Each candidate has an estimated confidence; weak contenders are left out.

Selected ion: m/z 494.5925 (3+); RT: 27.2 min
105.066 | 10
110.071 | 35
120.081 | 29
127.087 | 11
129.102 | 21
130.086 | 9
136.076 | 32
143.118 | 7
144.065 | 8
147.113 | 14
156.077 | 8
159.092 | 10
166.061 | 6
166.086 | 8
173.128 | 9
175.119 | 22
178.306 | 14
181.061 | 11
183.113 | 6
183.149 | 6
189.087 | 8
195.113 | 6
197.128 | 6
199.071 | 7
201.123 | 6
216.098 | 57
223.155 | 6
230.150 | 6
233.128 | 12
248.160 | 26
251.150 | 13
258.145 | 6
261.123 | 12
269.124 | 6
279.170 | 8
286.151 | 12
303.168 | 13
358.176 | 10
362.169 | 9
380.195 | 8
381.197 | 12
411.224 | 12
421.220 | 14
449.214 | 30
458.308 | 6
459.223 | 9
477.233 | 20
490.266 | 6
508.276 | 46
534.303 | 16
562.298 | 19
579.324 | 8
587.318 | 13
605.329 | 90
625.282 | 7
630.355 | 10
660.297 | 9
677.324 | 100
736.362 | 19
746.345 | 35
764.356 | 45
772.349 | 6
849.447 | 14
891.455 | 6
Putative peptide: REYIDSLPPYTK, 0.99
Modified residues: none; Monoisotopic mass: 1480.7562 Da; Precursor mass error: -0.4 ppm; Cleavages seen: 10 of 11; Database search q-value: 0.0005; From protein: Cryptocyanin (O3P69_003807, A0AAW0UFM7); Position in protein: 433-444; Stretches of unproven order: R1-E2
Explained peaks: y1 147.113, y2 248.160, y3 411.224, y4 508.276, y5 605.329, y5^2+ 303.168, b2 286.151, b3 449.214, b4 562.298, b5 677.324, b6 764.356, y1-H2O 129.102, y1-NH3 130.086, y2-H2O 230.150, y4-H2O 490.266, y5-H2O 587.318, b2-NH3 269.124, b5-NH3 660.297, b6-H2O 746.345, a3 421.220, a4 534.303, a6 736.362, int. SL-CO 173.128, int. SL-H2O 183.113, int. PP 195.113, int. SL 201.123, int. PY-CO 233.128, int. PY 261.123, int. PPY 358.176, int. PYT 362.169, int. PPYT 459.223, Y immonium 136.076

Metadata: The sample comes from Scylla paramamosain. Gill proteins extracted with 8 M urea and sonication, cleaned up, separated by SDS-PAGE in five fractions, in-gel trypsin digestion, fractions pooled; C18 nanoLC with 194 min gradient on Orbitrap Fusion Lumos, DDA HCD; MaxQuant LFQ. The protease here was trypsin. The measurements used Orbitrap Fusion Lumos as the mass spectrometer and HCD for fragmentation.